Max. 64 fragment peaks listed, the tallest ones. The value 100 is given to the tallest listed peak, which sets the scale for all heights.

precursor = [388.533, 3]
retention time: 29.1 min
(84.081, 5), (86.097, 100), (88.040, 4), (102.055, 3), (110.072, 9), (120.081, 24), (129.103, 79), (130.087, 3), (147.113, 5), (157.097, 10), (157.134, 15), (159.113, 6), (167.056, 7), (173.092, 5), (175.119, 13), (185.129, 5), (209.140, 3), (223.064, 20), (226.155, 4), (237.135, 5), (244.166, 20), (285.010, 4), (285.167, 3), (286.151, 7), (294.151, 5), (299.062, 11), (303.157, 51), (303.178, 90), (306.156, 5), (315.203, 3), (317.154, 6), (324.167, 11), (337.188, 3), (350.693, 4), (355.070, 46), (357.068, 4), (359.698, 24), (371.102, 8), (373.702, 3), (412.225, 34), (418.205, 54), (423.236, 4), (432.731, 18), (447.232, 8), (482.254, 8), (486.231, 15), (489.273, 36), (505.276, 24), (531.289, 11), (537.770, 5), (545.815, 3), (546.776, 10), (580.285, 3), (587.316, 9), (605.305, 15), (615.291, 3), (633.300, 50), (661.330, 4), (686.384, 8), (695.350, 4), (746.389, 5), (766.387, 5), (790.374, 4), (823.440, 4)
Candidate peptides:
1) AEREFIDQR 0.99
Bonds covered: 7 of 8 | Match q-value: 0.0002 | Organism: Drosophila melanogaster | Residues the ladder does not order: R3-E4
Ions assigned: 175.119 (y1), 303.178 (y2), 418.205 (y3), 531.289 (y4), 482.254 (y7²⁺), 546.776 (y8²⁺), 486.231 (b4), 633.300 (b5), 317.154 (b5²⁺), 746.389 (b6), 285.167 (y2-H2O), 286.151 (y2-NH3), 661.330 (y5-NH3), 790.374 (y6-NH3), 537.770 (y8-H2O²⁺), 615.291 (b5-H2O), 173.092 (a2), 605.305 (a5), 86.097 (imm. L/I), 88.040 (imm. D), 102.055 (imm. E), 120.081 (imm. F)
Probably co-isolated: GVSVHVSNAAPK, 3+, precursor 389.22. Ions: 147.113 (y1), 157.097 (b2), 244.166 (y2), 315.203 (y3), 587.316 (y6), 686.384 (y7), 823.440 (y8)

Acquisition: Origin (species): Drosophila melanogaster. Conditions of this sample: strain: S2R+; material: cells; silac mix: Hakai knockdown (heavy) vs lacZ control knockdown (light), forward. Protease for the digest: trypsin. Recorded with HCD fragmentation (instrument: Q Exactive Plus).